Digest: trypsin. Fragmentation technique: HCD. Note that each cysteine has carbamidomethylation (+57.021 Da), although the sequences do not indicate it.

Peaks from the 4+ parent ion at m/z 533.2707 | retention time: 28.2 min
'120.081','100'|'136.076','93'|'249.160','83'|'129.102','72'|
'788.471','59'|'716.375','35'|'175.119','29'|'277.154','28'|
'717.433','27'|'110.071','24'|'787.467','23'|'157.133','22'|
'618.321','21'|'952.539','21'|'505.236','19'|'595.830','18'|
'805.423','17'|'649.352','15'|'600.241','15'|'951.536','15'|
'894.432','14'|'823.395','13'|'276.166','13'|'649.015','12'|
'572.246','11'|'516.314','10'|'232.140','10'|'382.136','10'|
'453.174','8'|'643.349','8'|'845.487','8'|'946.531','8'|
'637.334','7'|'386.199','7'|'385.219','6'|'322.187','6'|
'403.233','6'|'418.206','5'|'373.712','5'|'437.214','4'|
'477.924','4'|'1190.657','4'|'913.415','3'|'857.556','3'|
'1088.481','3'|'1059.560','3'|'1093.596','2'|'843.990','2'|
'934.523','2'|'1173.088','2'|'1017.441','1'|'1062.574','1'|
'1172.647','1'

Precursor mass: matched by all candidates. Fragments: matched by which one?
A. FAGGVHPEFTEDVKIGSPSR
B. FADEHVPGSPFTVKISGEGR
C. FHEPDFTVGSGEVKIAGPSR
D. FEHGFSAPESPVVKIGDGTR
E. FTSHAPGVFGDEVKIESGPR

Candidate B: FADEHVPGSPFTVKISGEGR. Matched b and y ions stand at 1 for A, 13 for B, 1 for C, 6 for D and 1 for E.

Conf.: 99%
Fragment assignments:
mz,ion
120.081,imm. F
175.119,y1
110.071,imm. H
618.321,y6
505.236,y5
595.830,y11^2+
600.241,b5
572.246,a5
232.140,y2
382.136,internal-DEH
453.174,internal-ADEH
845.487,y8
946.531,y9
418.206,y4
373.712,y7^2+
477.924,y14^3+
1190.657,y11
1093.596,y10
1172.647,y11-18